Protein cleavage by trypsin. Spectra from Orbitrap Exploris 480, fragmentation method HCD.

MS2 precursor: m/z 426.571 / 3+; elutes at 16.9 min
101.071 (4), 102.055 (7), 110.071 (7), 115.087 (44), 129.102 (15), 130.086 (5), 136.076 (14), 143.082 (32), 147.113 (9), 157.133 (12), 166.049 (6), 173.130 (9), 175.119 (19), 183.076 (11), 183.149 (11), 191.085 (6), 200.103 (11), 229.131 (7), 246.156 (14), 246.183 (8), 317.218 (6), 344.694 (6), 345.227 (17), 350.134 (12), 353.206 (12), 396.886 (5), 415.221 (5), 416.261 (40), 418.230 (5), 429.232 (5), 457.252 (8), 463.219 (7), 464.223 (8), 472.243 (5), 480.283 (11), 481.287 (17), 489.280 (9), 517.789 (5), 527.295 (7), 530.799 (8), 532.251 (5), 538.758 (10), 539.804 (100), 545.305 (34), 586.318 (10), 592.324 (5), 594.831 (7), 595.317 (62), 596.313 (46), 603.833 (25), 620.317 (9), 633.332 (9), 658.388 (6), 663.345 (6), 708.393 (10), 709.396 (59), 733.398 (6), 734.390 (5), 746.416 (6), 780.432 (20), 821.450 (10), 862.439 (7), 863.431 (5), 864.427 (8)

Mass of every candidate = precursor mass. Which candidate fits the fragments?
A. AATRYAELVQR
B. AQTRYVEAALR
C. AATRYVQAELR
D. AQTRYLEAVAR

Final answer: D, AQTRYLEAVAR.

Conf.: near certain
What each peak is:
y9++: 539.804
y10-NH3++: 595.317
y4: 416.261
y5: 545.305
y10++: 603.833
y1: 175.119
y3: 345.227
y2: 246.156
imm. Y: 136.076
b2-NH3: 183.076
b2: 200.103
y7: 821.450
b5: 620.317
y8++: 489.280
y9-H2O++: 530.799
b4: 457.252
y5-H2O: 527.295
imm. E: 102.055
b4++: 229.131
y10-H2O++: 594.831
b7: 862.439
y6: 658.388
b6: 733.398
a5: 592.324
imm. Q: 101.071